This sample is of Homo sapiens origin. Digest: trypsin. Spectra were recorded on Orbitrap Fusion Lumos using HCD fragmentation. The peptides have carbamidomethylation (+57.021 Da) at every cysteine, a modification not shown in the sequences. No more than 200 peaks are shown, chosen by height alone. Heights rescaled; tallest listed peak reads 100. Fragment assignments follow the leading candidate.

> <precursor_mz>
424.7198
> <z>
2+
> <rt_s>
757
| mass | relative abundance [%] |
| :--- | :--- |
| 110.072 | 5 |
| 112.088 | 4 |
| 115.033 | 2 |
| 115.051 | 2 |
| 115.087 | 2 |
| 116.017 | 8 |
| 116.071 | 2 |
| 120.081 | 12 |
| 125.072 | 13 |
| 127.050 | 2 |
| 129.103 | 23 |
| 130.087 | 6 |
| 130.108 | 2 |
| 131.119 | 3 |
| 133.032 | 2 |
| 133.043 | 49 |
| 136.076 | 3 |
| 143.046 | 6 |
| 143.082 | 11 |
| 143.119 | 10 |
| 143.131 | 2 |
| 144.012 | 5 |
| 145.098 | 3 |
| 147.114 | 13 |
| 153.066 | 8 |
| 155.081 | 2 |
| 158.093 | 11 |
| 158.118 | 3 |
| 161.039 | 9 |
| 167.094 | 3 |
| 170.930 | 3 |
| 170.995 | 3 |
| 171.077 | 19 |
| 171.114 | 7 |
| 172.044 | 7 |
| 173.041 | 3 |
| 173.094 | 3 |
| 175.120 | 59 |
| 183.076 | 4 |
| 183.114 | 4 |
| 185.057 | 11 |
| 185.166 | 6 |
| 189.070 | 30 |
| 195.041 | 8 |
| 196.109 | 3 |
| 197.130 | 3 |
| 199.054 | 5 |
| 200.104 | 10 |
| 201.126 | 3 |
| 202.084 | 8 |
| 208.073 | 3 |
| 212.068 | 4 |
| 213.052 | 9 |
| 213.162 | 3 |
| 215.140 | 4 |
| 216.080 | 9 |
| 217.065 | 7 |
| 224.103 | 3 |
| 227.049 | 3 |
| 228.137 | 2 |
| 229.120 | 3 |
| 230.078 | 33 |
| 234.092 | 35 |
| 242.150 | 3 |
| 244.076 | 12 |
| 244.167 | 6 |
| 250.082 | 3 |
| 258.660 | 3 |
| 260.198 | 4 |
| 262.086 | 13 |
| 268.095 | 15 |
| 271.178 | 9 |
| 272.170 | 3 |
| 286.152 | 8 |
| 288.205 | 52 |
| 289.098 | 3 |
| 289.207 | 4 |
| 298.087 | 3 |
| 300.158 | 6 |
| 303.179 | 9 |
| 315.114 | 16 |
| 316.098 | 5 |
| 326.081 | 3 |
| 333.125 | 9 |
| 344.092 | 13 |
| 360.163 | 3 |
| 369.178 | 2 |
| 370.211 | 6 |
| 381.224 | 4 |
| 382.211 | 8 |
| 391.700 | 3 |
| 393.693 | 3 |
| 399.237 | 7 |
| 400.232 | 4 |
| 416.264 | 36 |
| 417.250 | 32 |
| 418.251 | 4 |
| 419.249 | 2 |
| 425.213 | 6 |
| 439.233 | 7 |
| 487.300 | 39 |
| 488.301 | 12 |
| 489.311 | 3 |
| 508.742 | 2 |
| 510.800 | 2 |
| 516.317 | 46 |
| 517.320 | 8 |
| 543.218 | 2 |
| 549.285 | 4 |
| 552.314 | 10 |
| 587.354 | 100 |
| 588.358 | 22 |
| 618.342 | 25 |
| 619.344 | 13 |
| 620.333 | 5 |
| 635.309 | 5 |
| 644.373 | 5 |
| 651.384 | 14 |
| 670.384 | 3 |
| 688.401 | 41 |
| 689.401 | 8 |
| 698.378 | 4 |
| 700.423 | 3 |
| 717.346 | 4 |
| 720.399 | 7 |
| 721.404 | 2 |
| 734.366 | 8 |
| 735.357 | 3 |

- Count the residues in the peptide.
  The peptide has 7 residues.

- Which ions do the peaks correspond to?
  175.120 y1
288.205 y2
417.250 y3
516.317 y4
258.660 y4²⁺
587.354 y5
688.401 y6
262.086 b2
333.125 b3
158.093 y1-NH3
271.178 y2-NH3
399.237 y3-H2O
244.076 b2-H2O
315.114 b3-H2O
133.043 a1
234.092 a2
143.119 internal AV-CO
145.098 internal TA-CO
155.081 internal TA-H2O
171.114 internal AV
173.094 internal TA
201.126 internal VE-CO
229.120 internal VE
300.158 internal AVE
112.088 immonium R-NH3
289.207 y2 isotope
418.251 y3 isotope
517.320 y4 isotope
588.358 y5 isotope
689.401 y6 isotope

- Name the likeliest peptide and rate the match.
  CTAVEIR
How sure: 99%

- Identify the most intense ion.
  m/z 587.354, ion y5, the last 5 residues (AVEIR), charge 1+.

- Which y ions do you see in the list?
  y1, y2, y3, y4, y5 and y6.

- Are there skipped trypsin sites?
  The peptide contains none.